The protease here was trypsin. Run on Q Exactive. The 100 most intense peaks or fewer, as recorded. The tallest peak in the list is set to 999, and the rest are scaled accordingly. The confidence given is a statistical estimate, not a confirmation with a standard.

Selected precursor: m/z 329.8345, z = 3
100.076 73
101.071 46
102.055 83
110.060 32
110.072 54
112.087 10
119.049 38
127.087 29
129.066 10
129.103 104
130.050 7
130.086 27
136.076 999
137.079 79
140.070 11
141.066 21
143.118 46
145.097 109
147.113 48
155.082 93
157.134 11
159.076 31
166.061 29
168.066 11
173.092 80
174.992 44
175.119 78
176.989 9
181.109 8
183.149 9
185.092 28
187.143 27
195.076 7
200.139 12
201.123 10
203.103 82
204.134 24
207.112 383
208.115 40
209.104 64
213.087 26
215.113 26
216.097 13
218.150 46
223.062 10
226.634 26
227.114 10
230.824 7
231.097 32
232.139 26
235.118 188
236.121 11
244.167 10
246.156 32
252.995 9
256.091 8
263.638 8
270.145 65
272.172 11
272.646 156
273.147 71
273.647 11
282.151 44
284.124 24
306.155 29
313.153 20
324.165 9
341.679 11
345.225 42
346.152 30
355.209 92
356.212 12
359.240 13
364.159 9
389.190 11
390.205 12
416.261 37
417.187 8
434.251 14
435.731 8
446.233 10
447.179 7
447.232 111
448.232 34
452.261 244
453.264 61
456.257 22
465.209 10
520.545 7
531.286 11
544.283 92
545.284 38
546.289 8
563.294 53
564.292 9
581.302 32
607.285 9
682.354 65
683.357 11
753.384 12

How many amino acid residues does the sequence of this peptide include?
9 residues in total.

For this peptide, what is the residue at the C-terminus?
K, lysine.

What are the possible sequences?
1. AYATEPHAK (almost certain)

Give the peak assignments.
| m/z | ion |
|---|---|
| 147.113 | y1 +K |
| 218.150 | y2 +A |
| 355.209 | y3 +H |
| 452.261 | y4 +P |
| 226.634 | y4++ |
| 581.302 | y5 +E |
| 682.354 | y6 +T |
| 341.679 | y6++ |
| 753.384 | y7 +A |
| 306.155 | y8+++ +Y |
| 129.103 | y1-H2O |
| 130.086 | y1-NH3 |
| 200.139 | y2-H2O |
| 201.123 | y2-NH3 |
| 434.251 | y4-H2O |
| 563.294 | y5-H2O |
| 282.151 | y5-H2O++ |
| 207.112 | a2 |
| 324.165 | prec-NH3+++ |
| 145.097 | int(AT-CO) |
| 155.082 | int(AT-H2O) |
| 173.092 | int(AT) |
| 181.109 | int(HA-CO) |
| 203.103 | int(TE-CO) |
| 209.104 | int(HA) |
| 213.087 | int(TE-H2O) |
| 231.097 | int(TE) |
| 235.118 | int(PH) |
| 346.152 | int(EPH-H2O) |
| 364.159 | int(EPH) |
| 465.209 | int(TEPH) |
| 102.055 | E immonium |
| 110.072 | H immonium |
| 136.076 | Y immonium |
| 137.079 | Y immonium isotope |
| 208.115 | a2 isotope |
| 236.121 | int(PH) isotope |
| 356.212 | y3 isotope |
| 453.264 | y4 isotope |
| 564.292 | y5-H2O isotope |
| 683.357 | y6 isotope |